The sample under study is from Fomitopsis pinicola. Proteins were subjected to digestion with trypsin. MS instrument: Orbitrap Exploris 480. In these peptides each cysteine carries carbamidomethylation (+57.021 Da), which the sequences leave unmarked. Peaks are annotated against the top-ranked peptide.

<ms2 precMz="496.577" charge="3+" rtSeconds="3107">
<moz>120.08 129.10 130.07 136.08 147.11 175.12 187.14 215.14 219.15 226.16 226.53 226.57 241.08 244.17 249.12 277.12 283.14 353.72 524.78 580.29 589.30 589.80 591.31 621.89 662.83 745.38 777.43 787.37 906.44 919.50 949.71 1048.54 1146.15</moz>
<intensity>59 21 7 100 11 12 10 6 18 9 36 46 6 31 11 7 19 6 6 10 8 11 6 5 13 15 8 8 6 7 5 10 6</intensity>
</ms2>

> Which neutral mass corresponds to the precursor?
Computed: 1486.709 Da. Method: (m/z − 1.00728) × 3.

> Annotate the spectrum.
120.08 Imm-F | 129.10 y1-H2O | 136.08 Imm-Y | 147.11 y1 | 226.16 y2-H2O | 244.17 y2 | 249.12 internal FE-CO | 277.12 internal FE | 283.14 a2 | 580.29 y10-H2O++ | 589.30 y10++ | 589.80 y10++ isotope | 662.83 y11++ | 919.50 y8 | 1048.54 y9

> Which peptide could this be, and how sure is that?
YFEESLGRDFPK (prob. 99%)

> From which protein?
N-acetyltransferase domain-containing protein (FOMPIDRAFT_1164163, S8E7F2, Fomitopsis schrenkii), residues 98 to 109.

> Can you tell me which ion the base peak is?
It is Imm-Y at m/z 136.08: the immonium ion of tyrosine.

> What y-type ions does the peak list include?
y1, y2, y8, y9, y10 and y11.